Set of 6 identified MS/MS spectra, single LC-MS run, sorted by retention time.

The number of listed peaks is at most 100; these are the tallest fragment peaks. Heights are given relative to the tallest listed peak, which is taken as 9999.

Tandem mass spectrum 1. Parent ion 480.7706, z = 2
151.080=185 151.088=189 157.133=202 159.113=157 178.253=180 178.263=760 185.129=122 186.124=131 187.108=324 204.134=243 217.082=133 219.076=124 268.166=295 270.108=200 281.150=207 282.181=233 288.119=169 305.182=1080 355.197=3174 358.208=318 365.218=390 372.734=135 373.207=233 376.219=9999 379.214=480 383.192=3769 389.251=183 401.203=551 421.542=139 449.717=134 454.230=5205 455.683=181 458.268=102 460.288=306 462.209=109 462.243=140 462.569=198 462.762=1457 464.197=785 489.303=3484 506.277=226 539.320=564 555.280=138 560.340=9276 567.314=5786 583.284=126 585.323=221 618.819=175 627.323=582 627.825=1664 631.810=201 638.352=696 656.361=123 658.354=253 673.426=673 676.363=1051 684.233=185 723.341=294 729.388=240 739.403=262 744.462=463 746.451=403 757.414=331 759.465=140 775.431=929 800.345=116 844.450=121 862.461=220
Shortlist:
#1 ESAIAIATGK [0.99]
Formula: C41H73N11O15
Monoisotopic mass: 959.5288 Da
Mass error: -2.2 ppm
Matched intensity: 71%
Bond coverage: 7 of 9
Taxon: Homo sapiens
Neutral mass: 959.527 Da
Peak annotations: 157.133 = int AI-CO | 185.129 = int AI | 186.124 = y2-H2O | 187.108 = y2-NH3 | 204.134 = y2 | 217.082 = b2 | 270.108 = b3-H2O | 288.119 = b3 | 305.182 = y3 | 358.208 = y4-H2O | 372.734 = y8++ | 373.207 = a4 | 376.219 = y4 | 383.192 = b4-H2O | 401.203 = b4 | 454.230 = b5-H2O | 489.303 = y5 | 560.340 = y6 | 567.314 = b6-H2O | 585.323 = b6 | 638.352 = b7-H2O | 656.361 = b7 | 673.426 = y7 | 739.403 = b8-H2O | 744.462 = y8 | 757.414 = b8

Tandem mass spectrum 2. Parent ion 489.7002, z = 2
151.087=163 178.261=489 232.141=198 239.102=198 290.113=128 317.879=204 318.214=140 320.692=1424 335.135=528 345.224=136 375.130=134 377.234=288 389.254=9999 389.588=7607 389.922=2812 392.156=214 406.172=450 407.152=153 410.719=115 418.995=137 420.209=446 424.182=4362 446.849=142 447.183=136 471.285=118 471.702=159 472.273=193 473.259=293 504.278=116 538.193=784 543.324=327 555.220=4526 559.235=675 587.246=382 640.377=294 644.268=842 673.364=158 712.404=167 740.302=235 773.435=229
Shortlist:
#1 GNYGYGQGY [0.99]
Formula: C44H55N11O15
Monoisotopic mass: 977.3879 Da
Mass error: -2.1 ppm
Matched intensity: 32%
Bond coverage: 4 of 8
Taxon: Homo sapiens
Neutral mass: 977.386 Da
Peak annotations: 239.102 = y2 | 335.135 = b3 | 375.130 = b4-NH3 | 392.156 = b4 | 406.172 = y4-H2O | 407.152 = y4-NH3 | 424.182 = y4 | 538.193 = b5-NH3 | 555.220 = b5 | 587.246 = y5 | 644.268 = y6 | 740.302 = b7

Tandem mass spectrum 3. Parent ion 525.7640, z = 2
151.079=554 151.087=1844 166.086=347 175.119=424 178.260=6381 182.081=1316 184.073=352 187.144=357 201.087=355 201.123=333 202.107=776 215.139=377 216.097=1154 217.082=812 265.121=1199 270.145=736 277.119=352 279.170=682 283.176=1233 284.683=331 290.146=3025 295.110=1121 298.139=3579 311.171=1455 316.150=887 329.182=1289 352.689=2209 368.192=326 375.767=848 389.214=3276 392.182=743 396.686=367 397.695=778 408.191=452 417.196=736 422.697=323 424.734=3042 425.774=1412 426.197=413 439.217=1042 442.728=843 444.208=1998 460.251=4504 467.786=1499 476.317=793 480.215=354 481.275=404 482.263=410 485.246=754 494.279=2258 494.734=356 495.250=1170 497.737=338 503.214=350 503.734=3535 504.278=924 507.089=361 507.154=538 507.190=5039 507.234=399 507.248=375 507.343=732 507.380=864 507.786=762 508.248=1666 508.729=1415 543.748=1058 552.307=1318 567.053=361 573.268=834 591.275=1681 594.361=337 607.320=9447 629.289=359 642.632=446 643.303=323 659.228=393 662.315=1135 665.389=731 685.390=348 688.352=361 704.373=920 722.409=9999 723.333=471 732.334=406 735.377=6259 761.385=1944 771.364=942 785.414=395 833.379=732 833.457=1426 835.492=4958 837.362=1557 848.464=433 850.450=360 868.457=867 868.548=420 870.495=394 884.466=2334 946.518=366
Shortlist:
#1 DSIQFAVDR [0.99]
Formula: C45H71N13O16
Monoisotopic mass: 1049.5142 Da
Mass error: -0.7 ppm
Matched intensity: 34%
Bond coverage: 7 of 8
Taxon: Homo sapiens
Neutral mass: 1049.513 Da
Peak annotations: 175.119 = y1 | 290.146 = y2 | 298.139 = b3-H2O | 311.171 = int SIQ-H2O | 316.150 = b3 | 329.182 = int SIQ | 368.192 = y6++ | 389.214 = y3 | 424.734 = y7++ | 426.197 = b4-H2O | 444.208 = b4 | 460.251 = y4 | 573.268 = b5-H2O | 591.275 = b5 | 607.320 = y5 | 662.315 = b6 | 735.377 = y6 | 761.385 = b7 | 848.464 = y7

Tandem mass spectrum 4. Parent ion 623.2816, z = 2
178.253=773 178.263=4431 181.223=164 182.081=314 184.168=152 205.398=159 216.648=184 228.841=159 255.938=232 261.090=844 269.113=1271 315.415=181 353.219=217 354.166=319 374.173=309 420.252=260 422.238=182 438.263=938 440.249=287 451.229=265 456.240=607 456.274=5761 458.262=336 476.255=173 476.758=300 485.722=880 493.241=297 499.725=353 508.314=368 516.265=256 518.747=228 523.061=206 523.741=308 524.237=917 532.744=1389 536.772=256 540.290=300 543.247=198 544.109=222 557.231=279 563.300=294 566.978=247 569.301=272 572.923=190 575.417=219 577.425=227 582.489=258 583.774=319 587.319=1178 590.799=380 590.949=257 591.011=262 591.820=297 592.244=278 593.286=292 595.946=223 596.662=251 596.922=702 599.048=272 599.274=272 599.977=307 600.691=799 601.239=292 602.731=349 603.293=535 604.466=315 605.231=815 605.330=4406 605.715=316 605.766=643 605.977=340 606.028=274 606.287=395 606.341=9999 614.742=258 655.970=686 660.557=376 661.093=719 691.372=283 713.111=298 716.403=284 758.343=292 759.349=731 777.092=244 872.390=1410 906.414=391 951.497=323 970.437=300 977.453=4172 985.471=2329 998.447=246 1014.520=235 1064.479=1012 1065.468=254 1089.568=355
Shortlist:
#1 MELNDRFASY [0.99]
Formula: C54H80N14O18S
Monoisotopic mass: 1244.5496 Da
Mass error: -0.7 ppm
Matched intensity: 24%
Bond coverage: 7 of 9
Taxon: Homo sapiens
Neutral mass: 1244.549 Da
Peak annotations: 182.081 = y1 | 261.090 = b2 | 269.113 = y2 | 374.173 = b3 | 493.241 = y8++ | 523.741 = b9-H2O++ | 524.237 = b9-NH3++ | 532.744 = b9++ | 758.343 = y6 | 759.349 = b6 | 872.390 = y7 | 906.414 = b7 | 977.453 = b8 | 985.471 = y8 | 1064.479 = b9

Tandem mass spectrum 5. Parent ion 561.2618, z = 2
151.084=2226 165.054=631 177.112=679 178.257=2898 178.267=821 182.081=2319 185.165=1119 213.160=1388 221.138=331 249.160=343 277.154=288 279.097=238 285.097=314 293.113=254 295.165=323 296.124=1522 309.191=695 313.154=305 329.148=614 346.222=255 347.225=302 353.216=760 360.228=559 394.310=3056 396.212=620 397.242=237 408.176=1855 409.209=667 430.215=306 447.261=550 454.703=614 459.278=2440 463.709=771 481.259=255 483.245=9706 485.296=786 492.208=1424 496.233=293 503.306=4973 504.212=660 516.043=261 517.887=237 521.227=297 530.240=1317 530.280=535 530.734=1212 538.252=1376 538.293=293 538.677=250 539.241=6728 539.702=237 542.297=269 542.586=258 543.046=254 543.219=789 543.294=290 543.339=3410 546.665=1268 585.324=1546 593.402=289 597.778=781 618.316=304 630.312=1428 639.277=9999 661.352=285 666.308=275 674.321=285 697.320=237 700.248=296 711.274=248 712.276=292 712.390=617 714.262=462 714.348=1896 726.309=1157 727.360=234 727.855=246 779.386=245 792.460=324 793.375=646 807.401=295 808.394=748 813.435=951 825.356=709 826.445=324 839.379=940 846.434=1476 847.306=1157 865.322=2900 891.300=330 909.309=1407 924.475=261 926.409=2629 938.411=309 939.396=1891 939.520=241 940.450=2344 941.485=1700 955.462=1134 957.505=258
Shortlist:
#1 AEQYFSTLY [0.99]
Formula: C53H72N10O17
Monoisotopic mass: 1120.5077 Da
Mass error: +1.2 ppm
Matched intensity: 26%
Bond coverage: 6 of 8
Neutral mass: 1120.509 Da
Peak annotations: 182.081 = y1 | 277.154 = y2-H2O | 295.165 = y2 | 329.148 = b3 | 396.212 = y3 | 483.245 = y4 | 492.208 = b4 | 630.312 = y5 | 639.277 = b5 | 726.309 = b6 | 793.375 = y6

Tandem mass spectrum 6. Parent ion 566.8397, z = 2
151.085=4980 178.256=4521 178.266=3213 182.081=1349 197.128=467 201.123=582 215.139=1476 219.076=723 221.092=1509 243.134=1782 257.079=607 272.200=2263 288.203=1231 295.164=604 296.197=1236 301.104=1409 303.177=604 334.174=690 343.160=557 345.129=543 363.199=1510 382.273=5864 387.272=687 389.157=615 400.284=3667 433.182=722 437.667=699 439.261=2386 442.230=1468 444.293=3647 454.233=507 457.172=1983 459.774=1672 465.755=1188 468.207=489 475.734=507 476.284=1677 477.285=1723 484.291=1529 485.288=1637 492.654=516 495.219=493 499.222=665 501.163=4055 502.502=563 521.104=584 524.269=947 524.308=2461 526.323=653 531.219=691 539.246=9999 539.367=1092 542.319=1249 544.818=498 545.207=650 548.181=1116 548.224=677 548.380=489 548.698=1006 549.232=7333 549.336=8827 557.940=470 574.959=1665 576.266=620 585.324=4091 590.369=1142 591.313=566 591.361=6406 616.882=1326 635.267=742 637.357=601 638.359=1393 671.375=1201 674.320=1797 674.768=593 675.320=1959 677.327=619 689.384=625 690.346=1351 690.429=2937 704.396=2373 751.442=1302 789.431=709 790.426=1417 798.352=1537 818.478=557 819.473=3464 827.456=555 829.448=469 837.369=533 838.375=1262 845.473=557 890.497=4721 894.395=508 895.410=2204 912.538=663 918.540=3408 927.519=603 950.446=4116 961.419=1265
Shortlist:
#1 LTVEVFGVIR [0.99]
Formula: C53H89N13O14
Monoisotopic mass: 1131.6652 Da
Mass error: -0.3 ppm
Matched intensity: 19%
Bond coverage: 7 of 9
Taxon: Homo sapiens
Neutral mass: 1131.665 Da
Peak annotations: 197.128 = b2-H2O | 215.139 = b2 | 288.203 = y2 | 296.197 = b3-H2O | 387.272 = y3 | 444.293 = y4 | 459.774 = y8++ | 524.308 = b5-H2O | 542.319 = b5 | 591.361 = y5 | 671.375 = b6-H2O | 689.384 = b6 | 690.429 = y6 | 819.473 = y7 | 845.473 = b8 | 918.540 = y8

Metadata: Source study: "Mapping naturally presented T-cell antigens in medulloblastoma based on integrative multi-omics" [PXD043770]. The biological source of the sample is Homo sapiens. No enzymatic digestion preceded the measurement of these peptides. Fragment spectra were generated by CID and measured on Orbitrap Fusion Lumos.